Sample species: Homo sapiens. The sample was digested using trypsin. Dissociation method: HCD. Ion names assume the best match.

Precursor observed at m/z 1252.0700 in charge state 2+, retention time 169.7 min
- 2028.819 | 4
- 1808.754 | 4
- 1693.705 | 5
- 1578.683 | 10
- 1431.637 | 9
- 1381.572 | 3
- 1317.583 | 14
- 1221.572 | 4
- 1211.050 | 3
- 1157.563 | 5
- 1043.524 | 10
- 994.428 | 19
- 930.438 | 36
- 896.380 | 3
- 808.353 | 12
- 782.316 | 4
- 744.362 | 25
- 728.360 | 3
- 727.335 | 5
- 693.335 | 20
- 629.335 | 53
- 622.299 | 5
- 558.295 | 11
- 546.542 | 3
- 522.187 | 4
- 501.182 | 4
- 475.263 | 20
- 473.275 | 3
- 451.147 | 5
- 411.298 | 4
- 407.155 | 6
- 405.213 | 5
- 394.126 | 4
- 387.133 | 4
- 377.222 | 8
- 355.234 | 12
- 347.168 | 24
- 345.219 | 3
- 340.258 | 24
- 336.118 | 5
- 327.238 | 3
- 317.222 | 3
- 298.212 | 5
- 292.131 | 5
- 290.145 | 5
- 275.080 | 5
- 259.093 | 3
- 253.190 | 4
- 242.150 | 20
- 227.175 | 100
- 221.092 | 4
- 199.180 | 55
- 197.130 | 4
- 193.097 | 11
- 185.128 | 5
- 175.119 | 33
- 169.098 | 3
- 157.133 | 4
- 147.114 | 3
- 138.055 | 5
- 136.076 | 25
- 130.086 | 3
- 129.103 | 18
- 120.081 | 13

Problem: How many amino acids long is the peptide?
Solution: Peptide length = 21 residues.

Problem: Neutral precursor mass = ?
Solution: 2502.125 Da = 2 × (m/z − 1.00728).

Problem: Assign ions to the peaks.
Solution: 175.119 [y1+ +R], 290.145 [y2+ +D], 347.168 [y3+ +G], 475.263 [y4+ +K], 622.299 [y5+ +M(ox)], 693.335 [y6+ +A], 808.353 [y7+ +D], 994.428 [y8+ +W], 1221.572 [y10+ +NI], 1381.572 [y11+ +C(cam)], 227.175 [b2+ +LL], 340.258 [b3+ +L], 411.298 [b4+ +A], 629.335 [y6-CH4SO+], 744.362 [y7-CH4SO+], 930.438 [y8-CH4SO+], 1043.524 [y9-CH4SO+], 1157.563 [y10-CH4SO+], 1431.637 [y12-CH4SO+], 1808.754 [y15-CH4SO+], 199.180 [a2+], 157.133 [LA-CO internal], 185.128 [LA internal], 193.097 [GY-CO internal], 221.092 [GY internal], 242.150 [LAG internal], 275.080 [NC(cam) internal], 292.131 [AGY internal], 298.212 [LLA internal], 336.118 [GYD internal], 355.234 [LLAG internal], 394.126 [YDD internal], 405.213 [LAGY internal], 407.155 [AGYD internal], 451.147 [GYDD internal], 120.081 [immonium F], 136.076 [immonium Y]

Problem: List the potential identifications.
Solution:
- LLLAGYDDFNC(cam)NIWDAM(ox)KGDR - 99%

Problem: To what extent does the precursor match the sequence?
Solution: The m/z calculates to 1252.0727, so the error is -2.1 ppm.

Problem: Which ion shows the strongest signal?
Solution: The peak at m/z 227.175 is b2+: the first 2 residues (LL), charge 1+.

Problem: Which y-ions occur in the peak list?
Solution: y1, y2, y3, y4, y5, y6, y7, y8, y10 and y11.

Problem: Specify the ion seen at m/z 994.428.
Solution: m/z 994.428 is labelled y8+, which refers to the last 8 residues (WDAMKGDR), charge 1+.